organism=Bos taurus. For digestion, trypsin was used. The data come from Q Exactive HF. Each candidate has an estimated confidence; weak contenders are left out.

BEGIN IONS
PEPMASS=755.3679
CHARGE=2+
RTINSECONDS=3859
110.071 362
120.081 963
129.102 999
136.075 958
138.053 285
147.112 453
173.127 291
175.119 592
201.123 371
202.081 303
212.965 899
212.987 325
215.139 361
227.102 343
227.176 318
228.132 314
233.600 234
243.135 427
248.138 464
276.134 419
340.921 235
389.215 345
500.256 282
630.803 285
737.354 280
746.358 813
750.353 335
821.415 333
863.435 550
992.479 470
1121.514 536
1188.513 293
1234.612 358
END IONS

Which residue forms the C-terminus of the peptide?
Arginine (R)

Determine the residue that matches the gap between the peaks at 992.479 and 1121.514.
Spacing 129.035 -> glutamate (E), residue mass 129.043.

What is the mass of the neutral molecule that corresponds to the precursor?
With 1.00728 as the proton mass, (m/z − 1.00728) × 2 = 1508.721 Da.

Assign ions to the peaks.
175.12,y1+ +R
750.35,y6+
863.44,y7+ +L
992.48,y8+ +E
1121.51,y9+ +E
1234.61,y10+ +L
276.13,b2+ +QF
389.22,b3+ +L
500.26,b4-H2O+
248.14,a2+
746.36,prec-H2O++
215.14,int LE-CO
243.14,int LE
120.08,immonium F

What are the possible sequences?
QFLEELENQGFR, probability 0.99

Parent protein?
Anoctamin (ANO9, A0A3Q1LNC2), residues 69 to 80.

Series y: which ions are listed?
y1, y6, y7, y8, y9 and y10.

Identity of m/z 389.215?
m/z 389.215 = b3+; the first 3 residues (QFL), charge 1+.

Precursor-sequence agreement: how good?
Error in ppm: -3.1 (calculated m/z 755.3703).